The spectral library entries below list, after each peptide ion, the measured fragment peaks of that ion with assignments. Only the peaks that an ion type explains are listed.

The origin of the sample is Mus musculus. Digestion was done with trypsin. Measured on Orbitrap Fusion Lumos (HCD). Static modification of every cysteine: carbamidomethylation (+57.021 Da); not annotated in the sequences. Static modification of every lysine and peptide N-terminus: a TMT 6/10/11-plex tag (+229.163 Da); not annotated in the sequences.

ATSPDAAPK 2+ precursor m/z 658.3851
213.087 2 internal PD
230.170 40 intact tag
273.212 11 a1
284.124 3 internal PDA
301.207 20 b1
355.161 2 internal PDAA
358.265 1 y1-H2O
371.155 1 internal SPDA
374.260 5 a2
376.276 10 y1
384.244 1 b2-H2O
402.255 19 b2
461.292 9 a3
471.277 4 b3-H2O
473.328 100 y2
489.287 27 b3
544.366 14 y3
615.403 30 y4
649.379 8 prec-H2O++
683.355 1 b5-H2O
701.367 53 b5
730.429 5 y5
744.409 4 a6
772.404 31 b6
815.445 12 a7
825.431 2 b7-H2O
827.482 29 y6
843.440 42 b7
914.513 10 y7
1015.561 14 y8
Estimated confidence: 0.99

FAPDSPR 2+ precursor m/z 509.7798
120.081 14 imm(F)
158.092 6 y1-NH3
175.119 30 y1
185.092 3 internal SP
213.087 3 internal PD
230.170 46 intact tag
255.145 29 y2-NH3
272.172 12 y2
284.124 3 internal APD
300.119 6 internal PDS
341.193 4 y3-H2O
342.178 8 y3-NH3
349.244 18 a1
359.204 87 y3
377.239 31 b1
420.281 11 a2
448.276 51 b2
457.205 3 y4-NH3
545.329 3 b3
554.258 7 y5-NH3
571.284 13 y5
625.295 4 y6-NH3
642.321 15 y6
660.356 100 b4
719.393 10 a5
729.378 6 b5-H2O
747.388 28 b5
Estimated confidence: 0.99